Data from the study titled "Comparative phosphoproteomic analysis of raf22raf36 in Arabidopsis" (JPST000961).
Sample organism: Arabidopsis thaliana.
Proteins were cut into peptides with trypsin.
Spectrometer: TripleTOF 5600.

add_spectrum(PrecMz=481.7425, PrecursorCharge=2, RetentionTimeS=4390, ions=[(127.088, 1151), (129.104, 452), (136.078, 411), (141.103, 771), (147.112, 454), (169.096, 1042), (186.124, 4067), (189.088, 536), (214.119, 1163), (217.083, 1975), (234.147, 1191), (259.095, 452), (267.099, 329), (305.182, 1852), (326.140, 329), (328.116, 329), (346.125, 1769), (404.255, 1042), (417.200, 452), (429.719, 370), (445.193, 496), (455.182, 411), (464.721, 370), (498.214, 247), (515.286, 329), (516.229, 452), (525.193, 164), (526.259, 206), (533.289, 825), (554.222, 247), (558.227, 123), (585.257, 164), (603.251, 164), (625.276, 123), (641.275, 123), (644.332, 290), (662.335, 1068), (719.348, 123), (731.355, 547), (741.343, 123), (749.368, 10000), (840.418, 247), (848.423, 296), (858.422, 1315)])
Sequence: NVSEEVASK
Probability: 0.99
Formula: C39H67N11O17 | Precursor error: -1.2 ppm | Protein's organism: Arabidopsis thaliana | Residues the ladder does not order: none
Peak labels:
147.112: y1
234.147: y2
305.182: y3
404.255: y4
533.289: y5
662.335: y6
749.368: y7
848.423: y8
214.119: b2
129.104: y1-H2O
515.286: y5-H2O
644.332: y6-H2O
731.355: y7-H2O
641.275: b6-NH3
186.124: a2
189.088: SE-CO internal
217.083: SE internal
259.095: EE internal
328.116: SEE-H2O internal
346.125: SEE internal
445.193: VSEE internal